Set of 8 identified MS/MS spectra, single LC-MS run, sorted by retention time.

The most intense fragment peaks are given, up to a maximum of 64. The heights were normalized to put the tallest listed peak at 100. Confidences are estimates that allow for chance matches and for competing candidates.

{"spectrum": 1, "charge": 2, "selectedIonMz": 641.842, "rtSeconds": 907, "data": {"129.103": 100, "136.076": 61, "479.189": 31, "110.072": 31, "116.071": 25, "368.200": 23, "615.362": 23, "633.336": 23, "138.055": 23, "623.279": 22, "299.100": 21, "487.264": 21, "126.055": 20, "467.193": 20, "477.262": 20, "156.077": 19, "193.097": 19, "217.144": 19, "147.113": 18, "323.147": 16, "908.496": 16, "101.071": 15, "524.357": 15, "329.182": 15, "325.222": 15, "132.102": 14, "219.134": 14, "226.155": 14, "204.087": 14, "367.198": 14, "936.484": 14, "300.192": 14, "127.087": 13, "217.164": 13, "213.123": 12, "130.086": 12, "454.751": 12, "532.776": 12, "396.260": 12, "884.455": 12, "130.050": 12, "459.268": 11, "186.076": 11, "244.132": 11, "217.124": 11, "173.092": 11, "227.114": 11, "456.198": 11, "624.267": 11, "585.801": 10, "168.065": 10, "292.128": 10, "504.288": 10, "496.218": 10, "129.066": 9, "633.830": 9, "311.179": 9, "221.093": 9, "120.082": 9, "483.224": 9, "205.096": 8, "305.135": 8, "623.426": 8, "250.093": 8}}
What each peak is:
  132.102 y1
  219.134 y2
  487.264 b5
  615.362 b6
  936.484 b9
  532.776 b10 2+
  329.182 y3-H2O
  227.114 b2-NH3
  459.268 a5
  908.496 a9
  633.336 prec-NH3 2+
  101.071 immonium Q
  136.076 immonium Y
Sequence: SRSGVKTGYQSL
Match confidence: 0.90
Close rivals: none
Calculated monoisotopic mass: 1281.6677 Da; Cleavages seen: 5 of 11; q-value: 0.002; Species: Hermetia illucens; Measured neutral mass: 1281.669 Da

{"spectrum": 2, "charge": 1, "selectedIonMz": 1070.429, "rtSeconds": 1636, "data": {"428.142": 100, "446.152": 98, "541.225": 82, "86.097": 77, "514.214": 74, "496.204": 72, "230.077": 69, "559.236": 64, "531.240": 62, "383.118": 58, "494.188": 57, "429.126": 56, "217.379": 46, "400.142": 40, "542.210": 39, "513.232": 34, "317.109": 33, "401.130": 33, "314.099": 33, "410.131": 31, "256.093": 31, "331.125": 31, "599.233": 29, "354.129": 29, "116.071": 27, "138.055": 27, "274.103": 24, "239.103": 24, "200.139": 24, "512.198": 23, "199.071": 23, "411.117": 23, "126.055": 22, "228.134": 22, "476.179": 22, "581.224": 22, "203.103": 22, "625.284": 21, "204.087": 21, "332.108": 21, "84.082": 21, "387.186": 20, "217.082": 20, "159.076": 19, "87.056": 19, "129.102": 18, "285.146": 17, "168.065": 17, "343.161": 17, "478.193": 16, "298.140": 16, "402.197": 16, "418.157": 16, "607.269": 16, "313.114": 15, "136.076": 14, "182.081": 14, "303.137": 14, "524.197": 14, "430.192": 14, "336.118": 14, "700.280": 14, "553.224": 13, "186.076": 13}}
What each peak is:
  182.081 y1
  239.103 y2
  354.129 y3
  512.198 y5
  625.284 y6
  217.082 b2
  332.108 b3
  446.152 b4
  559.236 b5
  336.118 y3-H2O
  494.188 y5-H2O
  607.269 y6-H2O
  541.225 b5-H2O
  542.210 b5-NH3
  599.233 b6-NH3
  700.280 b7-NH3
  418.157 a4
  531.240 a5
  256.093 internal GTD-H2O
  274.103 internal GTD
  317.109 internal SDN
  331.125 internal GTDG
  343.161 internal DNI
  387.186 internal IGTD
  430.192 internal SDNI
  86.097 immonium L/I
  87.056 immonium N
  136.076 immonium Y
Sequence: ESDNIGTDGY
Match confidence: 0.99
Close rivals: none
Calculated monoisotopic mass: 1069.4200 Da; Cleavages seen: 7 of 9; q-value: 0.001; Measured neutral mass: 1069.422 Da

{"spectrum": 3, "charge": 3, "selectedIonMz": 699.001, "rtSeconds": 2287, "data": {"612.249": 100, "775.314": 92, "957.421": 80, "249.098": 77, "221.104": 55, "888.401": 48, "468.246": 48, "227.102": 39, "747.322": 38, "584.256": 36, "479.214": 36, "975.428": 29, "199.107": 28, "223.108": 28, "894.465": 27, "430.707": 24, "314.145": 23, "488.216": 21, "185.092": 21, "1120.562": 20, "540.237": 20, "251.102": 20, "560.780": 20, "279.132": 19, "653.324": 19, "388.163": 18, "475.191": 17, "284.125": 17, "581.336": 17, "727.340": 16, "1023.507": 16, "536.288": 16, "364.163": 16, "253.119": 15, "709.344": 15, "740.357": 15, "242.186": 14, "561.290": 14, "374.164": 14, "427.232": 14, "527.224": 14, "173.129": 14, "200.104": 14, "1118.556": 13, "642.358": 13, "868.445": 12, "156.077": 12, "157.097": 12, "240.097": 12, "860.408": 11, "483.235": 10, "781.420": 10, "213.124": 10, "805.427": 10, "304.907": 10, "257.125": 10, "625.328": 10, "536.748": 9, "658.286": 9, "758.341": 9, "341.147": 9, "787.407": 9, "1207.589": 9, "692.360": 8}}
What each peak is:
  253.119 y2
  468.246 y4
  581.336 y5
  894.465 y9
  1023.507 y10
  1120.562 y11
  560.780 y11 2+
  1207.589 y12
  249.098 b2
  475.191 b4
  612.249 b5
  775.314 b6
  388.163 b6 2+
  888.401 b7
  975.428 b8
  488.216 b8 2+
  536.748 b9 2+
  658.286 b12 2+
  692.360 y6-NH3
  957.421 b8-H2O
  479.214 b8-H2O 2+
  221.104 a2
  584.256 a5
  747.322 a6
  860.408 a7
  157.097 internal SP-CO
  185.092 internal SP
  199.107 internal PE-CO
  200.104 internal AQ
  223.108 internal SY-CO
  227.102 internal PE
  242.186 internal IK
  251.102 internal SY
  257.125 internal GAQ
  284.125 internal PEG
  314.145 internal GGAQ
  341.147 internal PEGG
  364.163 internal HPE
  527.224 internal PEHY
  540.237 internal PEGGAQ
  727.340 internal PEHYIS
Sequence: [-17.0265]-QHPEHYISPEGGAQIKSYA
Match confidence: 0.99
Close rivals: none
Calculated monoisotopic mass: 2093.9807 Da; Cleavages seen: 12 of 18; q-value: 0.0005; Species: Hermetia illucens; Measured neutral mass: 2093.981 Da

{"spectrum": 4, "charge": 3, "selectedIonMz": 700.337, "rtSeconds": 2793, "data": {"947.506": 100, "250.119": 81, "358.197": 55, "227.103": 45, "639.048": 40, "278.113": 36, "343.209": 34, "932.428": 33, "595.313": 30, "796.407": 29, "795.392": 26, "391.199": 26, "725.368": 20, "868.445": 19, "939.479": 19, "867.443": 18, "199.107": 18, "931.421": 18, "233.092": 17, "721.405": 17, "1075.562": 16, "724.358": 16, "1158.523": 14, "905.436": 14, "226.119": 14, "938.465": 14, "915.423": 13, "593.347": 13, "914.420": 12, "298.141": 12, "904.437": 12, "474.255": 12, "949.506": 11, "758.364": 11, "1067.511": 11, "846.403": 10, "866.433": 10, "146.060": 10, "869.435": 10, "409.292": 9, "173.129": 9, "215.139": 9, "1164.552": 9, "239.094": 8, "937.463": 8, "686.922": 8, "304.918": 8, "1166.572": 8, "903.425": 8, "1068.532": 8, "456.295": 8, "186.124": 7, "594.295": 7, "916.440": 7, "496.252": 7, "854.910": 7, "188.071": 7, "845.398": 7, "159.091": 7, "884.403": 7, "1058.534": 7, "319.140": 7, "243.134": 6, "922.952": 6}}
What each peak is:
  343.209 y3
  456.295 y4
  593.347 y5
  721.405 y7
  947.506 y9
  474.255 y9 2+
  1075.562 y10
  854.910 y16 2+
  278.113 b2
  391.199 b3
  1058.534 y10-NH3
  846.403 y16-NH3 2+
  250.119 a2
  319.140 internal NGF
Sequence: NYIADENGFQPEGAHLPRA
Match confidence: 0.90
Close rivals: none
Calculated monoisotopic mass: 2097.9868 Da; Cleavages seen: 8 of 18; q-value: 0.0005; Species: Hermetia illucens; Measured neutral mass: 2097.989 Da

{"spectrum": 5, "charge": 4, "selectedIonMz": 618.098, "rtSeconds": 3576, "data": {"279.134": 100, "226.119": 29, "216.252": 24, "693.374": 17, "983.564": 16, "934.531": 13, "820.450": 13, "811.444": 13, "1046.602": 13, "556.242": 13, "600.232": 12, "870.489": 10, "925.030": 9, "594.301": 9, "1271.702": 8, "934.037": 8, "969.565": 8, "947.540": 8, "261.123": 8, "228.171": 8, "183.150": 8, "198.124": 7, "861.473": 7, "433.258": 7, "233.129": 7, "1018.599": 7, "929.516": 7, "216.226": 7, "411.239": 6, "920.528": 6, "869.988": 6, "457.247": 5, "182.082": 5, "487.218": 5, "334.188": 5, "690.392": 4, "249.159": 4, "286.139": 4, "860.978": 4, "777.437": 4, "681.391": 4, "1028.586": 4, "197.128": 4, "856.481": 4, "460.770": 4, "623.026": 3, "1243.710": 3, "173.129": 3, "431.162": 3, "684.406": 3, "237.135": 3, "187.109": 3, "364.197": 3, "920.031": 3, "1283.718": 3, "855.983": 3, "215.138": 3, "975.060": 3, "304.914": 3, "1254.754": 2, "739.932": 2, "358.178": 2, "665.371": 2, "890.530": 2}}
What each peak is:
  182.082 y1
  279.134 y2
  228.171 b2
  684.406 b6
  411.239 b7 2+
  920.528 b8
  460.770 b8 2+
  890.530 b16 2+
  934.037 b17 2+
  623.026 b17 3+
  983.564 b18 2+
  261.123 y2-H2O
  487.218 y4-NH3
  925.030 b17-H2O 2+
  975.060 b18-NH3 2+
  334.188 internal PVH
  358.178 internal PYP
  433.258 internal PVHV
  457.247 internal VPYP
  594.301 internal PYPVH
  693.374 internal PYPVHV
  934.531 b17 2+ 13C
Sequence: KVPYPVHVPVDRPVPVSVPQPY
Match confidence: 0.90
Close rivals: none
Calculated monoisotopic mass: 2468.3580 Da; Cleavages seen: 9 of 21; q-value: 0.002; Species: Hermetia illucens; Measured neutral mass: 2468.363 Da

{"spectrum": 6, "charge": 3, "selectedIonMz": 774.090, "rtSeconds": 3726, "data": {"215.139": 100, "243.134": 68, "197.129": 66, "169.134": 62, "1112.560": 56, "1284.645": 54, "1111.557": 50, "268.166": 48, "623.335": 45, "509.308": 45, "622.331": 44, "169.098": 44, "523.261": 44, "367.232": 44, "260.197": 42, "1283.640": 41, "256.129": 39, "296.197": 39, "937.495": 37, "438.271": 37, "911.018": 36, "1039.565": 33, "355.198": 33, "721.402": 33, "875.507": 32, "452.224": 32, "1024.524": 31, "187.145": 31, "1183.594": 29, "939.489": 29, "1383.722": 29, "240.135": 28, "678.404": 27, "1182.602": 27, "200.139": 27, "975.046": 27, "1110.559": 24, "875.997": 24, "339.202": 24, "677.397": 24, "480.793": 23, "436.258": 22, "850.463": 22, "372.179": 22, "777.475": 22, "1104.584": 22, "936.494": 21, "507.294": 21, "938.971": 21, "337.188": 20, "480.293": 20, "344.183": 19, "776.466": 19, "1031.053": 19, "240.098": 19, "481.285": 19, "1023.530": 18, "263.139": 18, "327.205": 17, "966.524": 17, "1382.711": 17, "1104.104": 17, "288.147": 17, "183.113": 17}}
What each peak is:
  260.197 y2
  875.507 y16 2+
  911.018 y17 2+
  975.046 y18 2+
  1039.565 y19 2+
  1104.104 y20 2+
  243.134 b2
  372.179 b3
  938.971 b17 2+
  1031.053 b19 2+
  966.524 y18-NH3 2+
  215.139 a2
  344.183 a3
Sequence: LEEQASTIRKLSGYANDLAKL
Match confidence: 0.90
Close rivals: none
Calculated monoisotopic mass: 2319.2434 Da; Cleavages seen: 7 of 20; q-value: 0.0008; Species: Hermetia illucens; Measured neutral mass: 2319.248 Da

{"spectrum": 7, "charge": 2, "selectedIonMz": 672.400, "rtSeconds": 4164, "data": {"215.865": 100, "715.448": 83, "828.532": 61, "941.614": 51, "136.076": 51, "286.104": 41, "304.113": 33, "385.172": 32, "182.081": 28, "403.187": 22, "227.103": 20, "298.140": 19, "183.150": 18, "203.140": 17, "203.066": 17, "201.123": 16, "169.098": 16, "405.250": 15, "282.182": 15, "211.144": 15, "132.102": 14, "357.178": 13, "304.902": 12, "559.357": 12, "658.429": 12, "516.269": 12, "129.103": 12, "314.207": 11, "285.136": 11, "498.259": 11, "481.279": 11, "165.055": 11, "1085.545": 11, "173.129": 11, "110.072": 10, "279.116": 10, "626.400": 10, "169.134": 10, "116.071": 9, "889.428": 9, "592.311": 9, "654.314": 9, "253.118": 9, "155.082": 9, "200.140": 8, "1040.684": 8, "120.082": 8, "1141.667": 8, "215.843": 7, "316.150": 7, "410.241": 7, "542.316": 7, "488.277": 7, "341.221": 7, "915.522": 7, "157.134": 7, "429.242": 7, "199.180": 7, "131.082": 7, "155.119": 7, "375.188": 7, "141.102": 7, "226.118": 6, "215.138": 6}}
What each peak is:
  132.102 y1
  203.140 y2
  559.357 y5
  658.429 y6
  715.448 y7
  828.532 y8
  941.614 y9
  1040.684 y10
  203.066 b2
  304.113 b3
  403.187 b4
  516.269 b5
  1141.667 b11
  286.104 b3-H2O
  385.172 b4-H2O
  498.259 b5-H2O
  375.188 a4
  173.129 internal TV-CO
  201.123 internal TV
  298.140 internal DTV-H2O
  314.207 internal TVL
  316.150 internal DTV
Sequence: SDTVLLGVRSIAL
Match confidence: 0.99
Close rivals: none
Calculated monoisotopic mass: 1342.7820 Da; Cleavages seen: 9 of 12; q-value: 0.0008; Species: Hermetia illucens; Measured neutral mass: 1342.785 Da

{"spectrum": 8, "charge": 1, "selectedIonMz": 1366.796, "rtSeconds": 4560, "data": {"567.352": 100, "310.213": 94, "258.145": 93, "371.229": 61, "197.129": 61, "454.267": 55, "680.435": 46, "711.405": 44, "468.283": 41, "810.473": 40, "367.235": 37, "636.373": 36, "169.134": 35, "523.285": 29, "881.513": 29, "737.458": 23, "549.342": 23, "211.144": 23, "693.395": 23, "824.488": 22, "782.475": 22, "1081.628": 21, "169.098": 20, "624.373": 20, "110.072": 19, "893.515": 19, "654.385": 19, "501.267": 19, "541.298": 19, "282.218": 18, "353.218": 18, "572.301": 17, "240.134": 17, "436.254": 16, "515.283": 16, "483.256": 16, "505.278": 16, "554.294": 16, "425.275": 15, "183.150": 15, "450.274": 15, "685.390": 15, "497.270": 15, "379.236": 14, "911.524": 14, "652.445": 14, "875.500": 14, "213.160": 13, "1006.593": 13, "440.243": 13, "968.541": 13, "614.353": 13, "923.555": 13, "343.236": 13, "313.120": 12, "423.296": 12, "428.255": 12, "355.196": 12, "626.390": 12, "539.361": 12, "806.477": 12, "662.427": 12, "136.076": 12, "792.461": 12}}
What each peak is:
  258.145 b3
  371.229 b4
  468.283 b5
  567.352 b6
  680.435 b7
  737.458 b8
  824.488 b9
  911.524 b10
  1081.628 b12
  169.098 y2-H2O
  881.513 y10-H2O
  662.427 b7-H2O
  806.477 b9-H2O
  893.515 b10-H2O
  1006.593 b11-H2O
  343.236 a4
  310.213 internal VLP
  367.235 internal PVIG
  423.296 internal LPVI
  454.267 internal PVIGS
  541.298 internal PVIGSS
Sequence: SAVLPVIGSSLGVAP
Match confidence: 0.99
Close rivals: none
Calculated monoisotopic mass: 1365.7868 Da; Cleavages seen: 9 of 14; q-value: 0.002; Species: Hermetia illucens; Measured neutral mass: 1365.789 Da

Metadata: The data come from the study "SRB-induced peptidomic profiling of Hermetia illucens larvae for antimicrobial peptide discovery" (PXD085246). Sampled organism(s): Hermetia illucens. The study looks for antimicrobial peptides that black soldier fly larvae make when challenged with the sulfate-reducing bacterium Desulfovibrio vulgaris. Fifth-instar larvae injected with D. vulgaris were compared with untreated control larvae by peptidomics, and upregulated peptides were screened as antimicrobial candidates. Sample details: material: whole larvae; time: fifth-instar larvae, 24 h after challenge; treatment: untreated control; extract: 8 M urea lysate, ultrafiltration filtrate (peptides). The peptides under study were measured in the absence of a protease digestion step. MS2 spectra: HCD, acquired on Q Exactive HF-X.